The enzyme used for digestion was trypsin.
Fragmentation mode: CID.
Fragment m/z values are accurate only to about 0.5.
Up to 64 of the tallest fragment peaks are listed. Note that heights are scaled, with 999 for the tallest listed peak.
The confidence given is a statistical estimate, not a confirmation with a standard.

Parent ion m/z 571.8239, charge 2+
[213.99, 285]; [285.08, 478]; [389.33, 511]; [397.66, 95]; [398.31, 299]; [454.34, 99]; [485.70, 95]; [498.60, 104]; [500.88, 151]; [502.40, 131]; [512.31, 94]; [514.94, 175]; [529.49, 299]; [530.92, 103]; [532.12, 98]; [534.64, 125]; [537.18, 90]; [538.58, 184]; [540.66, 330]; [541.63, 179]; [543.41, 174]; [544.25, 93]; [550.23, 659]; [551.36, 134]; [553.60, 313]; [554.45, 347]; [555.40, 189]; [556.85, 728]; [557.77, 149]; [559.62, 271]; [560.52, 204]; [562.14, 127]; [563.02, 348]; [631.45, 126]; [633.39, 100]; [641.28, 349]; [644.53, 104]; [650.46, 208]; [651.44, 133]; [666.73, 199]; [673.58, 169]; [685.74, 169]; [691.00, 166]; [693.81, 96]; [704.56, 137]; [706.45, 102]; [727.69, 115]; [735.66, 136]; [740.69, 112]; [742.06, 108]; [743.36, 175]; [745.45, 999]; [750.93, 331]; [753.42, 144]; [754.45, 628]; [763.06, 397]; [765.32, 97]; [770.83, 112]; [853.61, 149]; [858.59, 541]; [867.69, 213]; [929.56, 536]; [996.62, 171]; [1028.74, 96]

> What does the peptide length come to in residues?
10 residues.

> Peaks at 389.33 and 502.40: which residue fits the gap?
It works out to 113.07, which fits leucine or isoleucine (L/I) (residue mass 113.08).

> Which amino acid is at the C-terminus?
The residue is lysine (K).

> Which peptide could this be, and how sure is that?
(+43.01)-AVAINELIEK, probable, 90%

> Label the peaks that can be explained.
213.99 -> b2, 285.08 -> b3, 389.33 -> y3, 398.31 -> b4, 502.40 -> y4, 512.31 -> b5, 514.94 -> y9^2, 563.02 -> precursor-H2O^2, 631.45 -> y5, 641.28 -> b6, 745.45 -> y6, 754.45 -> b7, 858.59 -> y7, 867.69 -> b8, 929.56 -> y8, 996.62 -> b9, 1028.74 -> y9

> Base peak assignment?
The signal at m/z 745.45 corresponds to y6, namely the last 6 residues (NELIEK), charge 1+.

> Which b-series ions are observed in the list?
b2, b3, b4, b5, b6, b7, b8 and b9.

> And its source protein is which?
Octanoyltransferase LipM (lipM, P54511), residues 216 to 225.

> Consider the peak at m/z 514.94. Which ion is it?
m/z: 514.94 | Ion: y9^2 | Description: the last 9 residues (VAINELIEK), charge 2+